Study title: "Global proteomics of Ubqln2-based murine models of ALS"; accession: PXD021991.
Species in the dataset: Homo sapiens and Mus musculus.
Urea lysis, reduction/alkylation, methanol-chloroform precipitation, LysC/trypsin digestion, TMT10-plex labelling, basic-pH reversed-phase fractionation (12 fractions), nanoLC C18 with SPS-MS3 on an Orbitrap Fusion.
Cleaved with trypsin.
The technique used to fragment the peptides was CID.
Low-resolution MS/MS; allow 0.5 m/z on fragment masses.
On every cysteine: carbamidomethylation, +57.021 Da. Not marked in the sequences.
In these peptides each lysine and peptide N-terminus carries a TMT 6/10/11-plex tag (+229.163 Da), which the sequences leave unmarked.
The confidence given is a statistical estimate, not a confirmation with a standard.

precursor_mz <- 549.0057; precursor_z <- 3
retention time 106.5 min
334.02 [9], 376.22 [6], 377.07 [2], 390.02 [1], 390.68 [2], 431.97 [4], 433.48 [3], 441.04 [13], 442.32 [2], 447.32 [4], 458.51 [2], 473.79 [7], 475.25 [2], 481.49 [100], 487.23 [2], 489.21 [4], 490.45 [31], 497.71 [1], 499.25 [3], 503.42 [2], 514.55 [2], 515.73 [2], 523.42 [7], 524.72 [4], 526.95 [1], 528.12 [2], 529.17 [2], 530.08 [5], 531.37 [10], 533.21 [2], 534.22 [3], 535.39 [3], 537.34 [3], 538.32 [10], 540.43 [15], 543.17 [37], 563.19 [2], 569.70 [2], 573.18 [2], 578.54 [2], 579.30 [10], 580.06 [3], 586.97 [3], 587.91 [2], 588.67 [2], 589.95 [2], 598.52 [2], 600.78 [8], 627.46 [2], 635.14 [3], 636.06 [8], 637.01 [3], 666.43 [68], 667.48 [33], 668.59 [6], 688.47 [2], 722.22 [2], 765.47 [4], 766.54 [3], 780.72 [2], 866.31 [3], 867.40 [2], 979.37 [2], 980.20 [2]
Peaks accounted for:
m/z 666.43: y6
m/z 765.47: y7 +V
m/z 538.32: b4
m/z 441.04: b8++
m/z 334.02: y6++ or b6++
m/z 490.45: y9++ or b9++
m/z 543.17: precursor-H2O+++
m/z 667.48: y6 M+1
Peptide call: GPPGAGLTVPPALLR
Match probability: 45%
Runners-up: none close
Precursor neutral mass: 1643.995 Da